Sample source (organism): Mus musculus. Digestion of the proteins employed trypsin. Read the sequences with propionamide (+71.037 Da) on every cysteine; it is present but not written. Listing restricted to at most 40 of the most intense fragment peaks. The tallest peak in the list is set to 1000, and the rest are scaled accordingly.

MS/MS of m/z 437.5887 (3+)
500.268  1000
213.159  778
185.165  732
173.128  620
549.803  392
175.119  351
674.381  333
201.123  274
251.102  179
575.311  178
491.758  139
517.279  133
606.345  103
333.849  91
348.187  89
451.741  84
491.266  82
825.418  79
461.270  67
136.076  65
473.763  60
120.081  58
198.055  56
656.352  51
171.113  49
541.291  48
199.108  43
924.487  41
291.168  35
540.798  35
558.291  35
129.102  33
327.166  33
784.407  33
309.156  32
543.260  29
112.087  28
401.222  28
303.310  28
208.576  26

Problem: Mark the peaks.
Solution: 175.119 (y1) | 401.222 (y7^2) | 451.741 (y8^2) | 500.268 (y9^2) | 333.849 (y9^3) | 549.803 (y10^2) | 606.345 (y11^2) | 213.159 (b2) | 543.260 (y5-NH3) | 656.352 (y6-NH3) | 784.407 (y7-NH3) | 491.266 (y9-H2O^2) | 491.758 (y9-NH3^2) | 540.798 (y10-H2O^2) | 541.291 (y10-NH3^2) | 185.165 (a2) | 171.113 (IG internal) | 199.108 (PT internal) | 309.156 (PTQ-H2O internal) | 327.166 (PTQ internal) | 112.087 (immonium R-NH3)

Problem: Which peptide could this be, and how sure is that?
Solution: VLVPTQIGRGDR (almost certain)